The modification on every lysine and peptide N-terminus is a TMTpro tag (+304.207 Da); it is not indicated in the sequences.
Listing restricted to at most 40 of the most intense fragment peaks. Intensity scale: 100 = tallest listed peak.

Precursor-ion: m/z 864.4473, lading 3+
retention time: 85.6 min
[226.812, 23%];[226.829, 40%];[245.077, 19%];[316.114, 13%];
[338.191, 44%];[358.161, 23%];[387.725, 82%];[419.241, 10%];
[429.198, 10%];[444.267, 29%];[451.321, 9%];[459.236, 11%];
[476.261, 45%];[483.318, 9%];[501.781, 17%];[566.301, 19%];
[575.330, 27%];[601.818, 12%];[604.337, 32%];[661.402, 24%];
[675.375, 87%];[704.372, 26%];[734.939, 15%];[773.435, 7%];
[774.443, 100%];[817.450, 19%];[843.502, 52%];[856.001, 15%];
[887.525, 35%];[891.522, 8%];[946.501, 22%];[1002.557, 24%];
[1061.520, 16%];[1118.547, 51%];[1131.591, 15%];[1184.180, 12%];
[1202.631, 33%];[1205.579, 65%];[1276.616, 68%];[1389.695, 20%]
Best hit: NGQAVLDEAIASGDEIEVGPFR
Confidence: high
Mods: only the fixed ones
Formula: C106[13C]7H180N28[15N]2O39
Monoisotopic mass: 2590.3200 Da
Mass error: +0.0 ppm
Observed mass: 2590.320 Da
Residues the ladder does not order: N1-Q3, P20-R22
Peak assignments:
774.443: b5
675.375: b4
1276.616: y12
1205.579: y11
1118.547: y10
476.261: y4
887.525: b6
1202.631: b9
604.337: b3
575.330: y5
704.372: y6
1002.557: b7
358.161: LDE internal
946.501: y8
1389.695: y13
245.077: DE internal
817.450: y7
1061.520: y9
1131.591: b8
316.114: DEA internal
459.236: y4-17
419.241: y3
429.198: LDEA internal

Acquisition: Source organism: Bdellovibrio bacteriovorus HD100. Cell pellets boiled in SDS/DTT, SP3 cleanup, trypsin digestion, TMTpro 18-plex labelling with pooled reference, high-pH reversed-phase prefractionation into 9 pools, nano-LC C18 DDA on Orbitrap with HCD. Sample conditions: strain: HD100 and K-12 MG1655; material: cell pellet; genotype: wild type; medium: Ca/HEPES buffer. Protease: trypsin. Instrument for these spectra: Orbitrap Fusion Lumos.